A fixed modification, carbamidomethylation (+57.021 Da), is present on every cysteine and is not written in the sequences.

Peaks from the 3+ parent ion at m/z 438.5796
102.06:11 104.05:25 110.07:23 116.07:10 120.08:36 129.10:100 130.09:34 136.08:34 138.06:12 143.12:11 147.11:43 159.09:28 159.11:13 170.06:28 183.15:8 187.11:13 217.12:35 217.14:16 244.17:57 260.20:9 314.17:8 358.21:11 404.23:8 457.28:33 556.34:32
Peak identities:
147.11  y_1 +K
244.17  y_2 +P
358.21  y_3 +N
457.28  y_4 +V
556.34  y_5 +V
187.11  b_2 +VS
129.10  y_1-H2O
130.09  y_1-NH3
159.11  a_2
104.05  immonium M
Top hit: VSVIGNGMVVNPK
Reliability: confident, 99%
PTMs: none | Monoisotopic mass: 1312.7173 Da | Cleavages seen: 6 of 12 | From protein: Adenylosuccinate synthetase (purA, Q8DW14) | Protein positions: 65-77 | Protein's organism: Streptococcus mutans | Measured neutral mass: 1312.717 Da | Residues whose order the peaks leave open: V1-S2, V3-M8

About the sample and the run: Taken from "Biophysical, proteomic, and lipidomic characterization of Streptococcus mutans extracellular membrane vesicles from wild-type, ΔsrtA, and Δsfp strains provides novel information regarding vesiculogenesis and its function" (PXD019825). Species of origin: Streptococcus mutans serotype C. The sample: material: cytoplasmic membrane; medium: Terleckyj defined medium; genotype: srtA deletion. The sample was digested using trypsin. Instrument | Q Exactive HF.